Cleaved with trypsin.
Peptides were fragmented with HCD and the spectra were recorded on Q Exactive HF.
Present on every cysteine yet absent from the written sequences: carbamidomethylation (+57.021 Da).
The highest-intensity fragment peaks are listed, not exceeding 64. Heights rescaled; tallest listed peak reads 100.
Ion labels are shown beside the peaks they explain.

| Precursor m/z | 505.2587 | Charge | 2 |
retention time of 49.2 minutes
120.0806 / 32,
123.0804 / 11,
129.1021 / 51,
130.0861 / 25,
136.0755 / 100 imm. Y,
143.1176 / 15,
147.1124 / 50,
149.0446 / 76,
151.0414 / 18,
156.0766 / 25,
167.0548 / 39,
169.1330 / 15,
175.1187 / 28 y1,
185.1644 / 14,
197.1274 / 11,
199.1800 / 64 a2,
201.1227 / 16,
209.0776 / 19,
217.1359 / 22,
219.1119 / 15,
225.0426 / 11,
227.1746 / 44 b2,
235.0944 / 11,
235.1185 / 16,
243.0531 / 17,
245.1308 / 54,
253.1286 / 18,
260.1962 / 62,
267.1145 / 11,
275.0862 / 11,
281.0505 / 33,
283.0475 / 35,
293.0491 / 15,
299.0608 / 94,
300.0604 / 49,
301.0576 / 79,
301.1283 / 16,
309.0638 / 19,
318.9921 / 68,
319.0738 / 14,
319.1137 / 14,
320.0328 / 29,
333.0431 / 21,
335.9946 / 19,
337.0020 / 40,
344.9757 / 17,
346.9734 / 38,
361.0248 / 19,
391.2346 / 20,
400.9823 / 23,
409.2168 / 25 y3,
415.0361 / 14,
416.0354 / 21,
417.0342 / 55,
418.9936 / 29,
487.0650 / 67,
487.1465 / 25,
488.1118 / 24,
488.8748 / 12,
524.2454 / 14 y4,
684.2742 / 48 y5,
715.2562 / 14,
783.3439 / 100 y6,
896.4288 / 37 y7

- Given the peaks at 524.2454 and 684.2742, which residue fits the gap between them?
  Delta = 160.0288; match: cysteine (C) with carbamidomethylation (residue mass 160.0306).

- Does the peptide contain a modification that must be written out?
  No reportable modification.

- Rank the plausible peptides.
  1. ILVCDAYR (confidence 99%)

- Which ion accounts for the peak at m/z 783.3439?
  The peak at m/z 783.3439 is y6: the last 6 residues (VCDAYR), charge 1+.

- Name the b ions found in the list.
  b2.

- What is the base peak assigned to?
  m/z 136.0755 is due to imm. Y, that is, the immonium ion of tyrosine.